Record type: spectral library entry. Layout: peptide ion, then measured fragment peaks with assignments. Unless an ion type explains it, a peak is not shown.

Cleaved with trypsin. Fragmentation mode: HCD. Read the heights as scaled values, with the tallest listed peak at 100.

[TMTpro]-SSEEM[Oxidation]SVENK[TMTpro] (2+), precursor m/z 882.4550
305.215 19 cleaved tag
364.252 4 a(1)
392.247 14 b(1)
451.320 22 y(1)
479.280 6 b(2)
565.364 23 y(2)
608.322 12 b(3)
694.407 23 y(3)
709.369 10 a(4)
737.365 19 b(4)
793.476 10 y(4)
820.400 10 b(5)-CH4SO
850.454 100 p-CH4SO^2
880.507 12 y(5)
884.397 5 b(5)
907.435 11 b(6)-CH4SO
963.543 10 y(6)-CH4SO
971.429 5 b(6)
1006.502 9 b(7)-CH4SO
1070.500 5 b(7)
1092.580 4 y(7)-CH4SO
1135.542 14 b(8)-CH4SO
1199.539 6 b(8)
1249.588 8 b(9)-CH4SO
1308.665 5 y(9)-CH4SO
Match confidence: 0.99

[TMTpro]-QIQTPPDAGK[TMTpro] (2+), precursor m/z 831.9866
305.215 13 cleaved tag
310.140 4 int(PPD)
381.177 2 int(PPDA)
405.278 11 a(1)
433.274 48 b(1)
444.760 8 y(6)^2
451.321 14 y(1)
508.342 14 y(2)
518.363 8 a(2)
546.358 24 b(2)
579.379 25 y(3)
646.421 6 a(3)
674.416 42 b(3)
694.406 7 y(4)
747.469 8 a(4)
757.454 7 b(4)-H2O
775.464 40 b(4)
791.459 17 y(5)
822.982 3 p-H2O^2
823.473 2 p-NH3^2
870.501 4 y(6)-H2O
888.512 100 y(6)
989.560 13 y(7)
1084.597 9 b(7)
1100.587 3 y(8)-NH3
1117.617 4 y(8)
1155.637 2 b(8)
1230.698 4 y(9)
Match confidence: 0.99

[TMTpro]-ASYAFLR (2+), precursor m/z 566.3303
112.087 10 immonium R-NH3
120.081 45 immonium F
136.076 15 immonium Y
157.109 4 y(1)-H2O
158.093 17 y(1)-NH3
175.119 100 y(1)
271.177 17 y(2)-NH3
288.203 10 y(2)
305.215 17 cleaved tag
322.140 11 int(SYA)
348.257 4 a(1)
376.252 11 b(1)
382.177 4 int(YAF)
418.246 8 y(3)-NH3
435.272 4 y(3)
463.284 10 b(2)
469.207 4 int(SYAF)
506.309 5 y(4)
598.353 5 a(3)
626.348 25 b(3)
669.386 7 a(4)
697.385 48 b(4)
756.404 10 y(6)
816.457 7 a(5)
844.451 24 b(5)
Match confidence: 0.99

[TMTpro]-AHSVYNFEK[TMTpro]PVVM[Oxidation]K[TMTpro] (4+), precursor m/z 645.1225
110.072 52 immonium H
120.081 42 immonium F
136.076 47 immonium Y
169.134 23 int(PV-CO)
197.129 15 int(PV)
257.159 63 b(2)^2
278.114 9 int(YN)
291.670 82 b(3)-H2O^2
300.675 100 b(3)^2
305.215 69 cleaved tag
341.204 36 b(4)-H2O^2
348.257 10 a(1)
350.209 38 b(4)^2
376.252 46 b(1)
431.741 18 b(5)^2
447.277 11 y(5)^2
451.321 61 y(1)
488.763 34 b(6)^2
513.311 32 b(2)
534.358 36 y(2)-CH4SO
562.300 9 b(7)^2
562.356 19 int(EK[TMTpro])
582.333 11 b(3)-H2O
598.356 22 y(2)
600.343 32 b(3)
631.427 13 y(6)-CH4SO^2
633.426 32 y(3)-CH4SO
663.429 9 y(6)^2
681.399 9 b(4)-H2O
697.425 22 y(3)
699.412 22 b(4)
709.421 12 int(FEK[TMTpro])
823.463 10 int(NFEK[TMTpro])
829.547 41 y(5)-CH4SO
842.969 8 b(9)^2
893.546 24 y(5)
Match confidence: 0.99